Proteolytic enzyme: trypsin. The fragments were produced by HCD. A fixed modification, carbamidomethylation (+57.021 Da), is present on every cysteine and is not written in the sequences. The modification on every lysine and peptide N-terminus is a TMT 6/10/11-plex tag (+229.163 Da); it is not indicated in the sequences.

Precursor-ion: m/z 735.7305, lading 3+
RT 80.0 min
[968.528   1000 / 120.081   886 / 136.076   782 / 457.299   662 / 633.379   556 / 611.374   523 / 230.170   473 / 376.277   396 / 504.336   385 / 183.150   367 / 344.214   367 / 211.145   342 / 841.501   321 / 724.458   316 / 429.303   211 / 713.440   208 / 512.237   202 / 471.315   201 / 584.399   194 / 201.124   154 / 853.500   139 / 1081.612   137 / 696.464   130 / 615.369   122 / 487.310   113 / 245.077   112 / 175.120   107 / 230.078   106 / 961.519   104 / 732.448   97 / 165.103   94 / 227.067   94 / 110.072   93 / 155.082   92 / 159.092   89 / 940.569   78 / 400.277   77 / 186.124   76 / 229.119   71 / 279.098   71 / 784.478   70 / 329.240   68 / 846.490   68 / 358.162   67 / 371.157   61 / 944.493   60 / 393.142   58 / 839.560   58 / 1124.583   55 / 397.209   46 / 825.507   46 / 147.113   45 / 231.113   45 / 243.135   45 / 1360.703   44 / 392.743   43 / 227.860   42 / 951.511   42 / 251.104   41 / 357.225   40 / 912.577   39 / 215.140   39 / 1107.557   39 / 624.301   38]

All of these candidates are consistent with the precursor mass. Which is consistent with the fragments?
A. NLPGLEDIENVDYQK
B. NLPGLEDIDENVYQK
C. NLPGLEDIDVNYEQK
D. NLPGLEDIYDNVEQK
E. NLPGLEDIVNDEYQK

Choose D, NLPGLEDIYDNVEQK.

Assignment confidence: confident
Peak identities:
imm(Y): 136.08
PG internal: 155.08
LP-CO internal: 183.15
DI-CO internal: 201.12
LP internal: 211.15
LE-CO internal: 215.14
ED-H2O internal: 227.07
DI internal: 229.12
DN internal: 230.08
cleaved tag: 230.17
LE internal: 243.14
ED internal: 245.08
YD-CO internal: 251.10
YD internal: 279.10
b1+: 344.21
LED internal: 358.16
y1+: 376.28
YDN internal: 393.14
PGLE internal: 397.21
a2+: 429.30
b2+: 457.30
y2-NH3+: 487.31
y2+: 504.34
PGLED internal: 512.24
b4+: 611.37
y3-H2O+: 615.37
y3+: 633.38
a5+: 696.46
b5+: 724.46
y4+: 732.45
a6+: 825.51
y5+: 846.49
b6+: 853.50
y6-NH3+: 944.49
y6+: 961.52
b7+: 968.53
b8+: 1081.61
y7-NH3+: 1107.56
y7+: 1124.58